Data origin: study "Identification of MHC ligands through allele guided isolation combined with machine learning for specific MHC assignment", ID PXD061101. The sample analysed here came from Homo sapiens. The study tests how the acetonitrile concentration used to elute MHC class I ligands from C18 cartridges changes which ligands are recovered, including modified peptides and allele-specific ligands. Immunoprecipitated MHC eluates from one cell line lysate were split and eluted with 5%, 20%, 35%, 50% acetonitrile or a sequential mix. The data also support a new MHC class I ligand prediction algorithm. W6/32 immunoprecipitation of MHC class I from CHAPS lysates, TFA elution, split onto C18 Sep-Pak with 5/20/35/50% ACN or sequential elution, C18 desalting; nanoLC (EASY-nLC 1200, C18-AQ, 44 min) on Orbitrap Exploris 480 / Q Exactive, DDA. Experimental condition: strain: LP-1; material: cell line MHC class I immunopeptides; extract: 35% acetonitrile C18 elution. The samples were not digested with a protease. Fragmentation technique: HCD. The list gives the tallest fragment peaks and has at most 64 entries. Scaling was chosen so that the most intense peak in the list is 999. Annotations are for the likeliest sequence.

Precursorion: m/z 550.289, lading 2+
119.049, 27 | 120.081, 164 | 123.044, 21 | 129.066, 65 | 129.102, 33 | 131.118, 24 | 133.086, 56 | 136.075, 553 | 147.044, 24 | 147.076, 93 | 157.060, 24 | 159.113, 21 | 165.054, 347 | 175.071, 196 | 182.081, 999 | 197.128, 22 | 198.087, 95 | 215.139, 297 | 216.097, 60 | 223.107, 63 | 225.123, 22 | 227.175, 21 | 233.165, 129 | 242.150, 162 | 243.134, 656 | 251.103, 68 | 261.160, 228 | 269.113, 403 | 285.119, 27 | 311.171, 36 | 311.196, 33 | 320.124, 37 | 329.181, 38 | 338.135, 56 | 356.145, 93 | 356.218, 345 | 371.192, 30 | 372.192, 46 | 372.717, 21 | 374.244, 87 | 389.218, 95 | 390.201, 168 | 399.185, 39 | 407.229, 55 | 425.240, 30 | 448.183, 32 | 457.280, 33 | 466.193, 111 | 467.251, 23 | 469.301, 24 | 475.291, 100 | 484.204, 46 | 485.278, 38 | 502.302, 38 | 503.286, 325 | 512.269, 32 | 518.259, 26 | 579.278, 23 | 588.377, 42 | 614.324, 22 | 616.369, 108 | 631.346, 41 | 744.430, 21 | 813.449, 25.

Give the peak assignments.
- y1, 182.08
- y2, 269.11
- y3, 356.15
- y4, 484.20
- b2, 243.13
- b3, 356.22
- b4, 503.29
- b5, 616.37
- b6, 744.43
- y2-H2O, 251.10
- y3-H2O, 338.14
- y4-H2O, 466.19
- y5-H2O, 579.28
- b2-H2O, 225.12
- b4-H2O, 485.28
- b7-H2O, 813.45
- a2, 215.14
- a4, 475.29
- a5, 588.38
- internal SS-CO, 147.08
- internal SS-H2O, 157.06
- internal SS, 175.07
- internal QS-H2O, 198.09
- internal QS, 216.10
- internal LF-CO, 233.17
- internal LQ, 242.15
- internal LF, 261.16
- internal LQS-H2O, 311.17
- internal LQS, 329.18
- internal ELF-H2O, 372.19
- internal LFL, 374.24
- internal FLQ, 389.22
- internal ELF, 390.20
- internal LFLQ, 502.30
- immonium F, 120.08
- immonium Y, 136.08

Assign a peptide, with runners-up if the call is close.
  IELFLQSSY | 99%